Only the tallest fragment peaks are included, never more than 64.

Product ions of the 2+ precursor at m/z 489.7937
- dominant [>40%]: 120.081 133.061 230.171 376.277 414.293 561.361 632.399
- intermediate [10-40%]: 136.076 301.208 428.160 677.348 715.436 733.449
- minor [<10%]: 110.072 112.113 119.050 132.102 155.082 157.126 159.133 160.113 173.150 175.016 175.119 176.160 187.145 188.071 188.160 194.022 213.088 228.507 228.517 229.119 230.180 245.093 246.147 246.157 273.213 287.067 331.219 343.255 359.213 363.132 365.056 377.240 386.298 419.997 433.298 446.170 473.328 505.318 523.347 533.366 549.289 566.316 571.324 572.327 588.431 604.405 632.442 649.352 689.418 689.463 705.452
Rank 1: [TMT6plex]-AIFATIN
Estimated probability: 95%
Mods: a TMT 6/10/11-plex tag on the N-terminus
Molecular formula: C43[13C]4H76N9[15N]O12
Calculated mass: 977.5749 Da
Share of listed intensity explained: 66%
Bond coverage: 6 of 6
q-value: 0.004
Observed mass: 977.573 Da
Order not shown by the fragments: none
Annotation: 133.06 is y1 | 246.15 is y2 | 301.21 is b1 | 414.29 is b2 | 561.36 is b3 | 632.40 is b4 | 733.45 is b5 | 229.12 is y2-17 | 715.44 is b5-18 | 273.21 is a1 | 386.30 is a2 | 533.37 is a3 | 604.41 is a4 | 705.45 is a5 | 120.08 is Imm-F | 230.17 is intact tag

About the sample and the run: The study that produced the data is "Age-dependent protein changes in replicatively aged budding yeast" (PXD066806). This sample is of Saccharomyces cerevisiae origin. Sample details: strain: BY4743 (diploid); material: isolated nuclei. Digestion enzyme: trypsin. The peptides were measured on Q Exactive.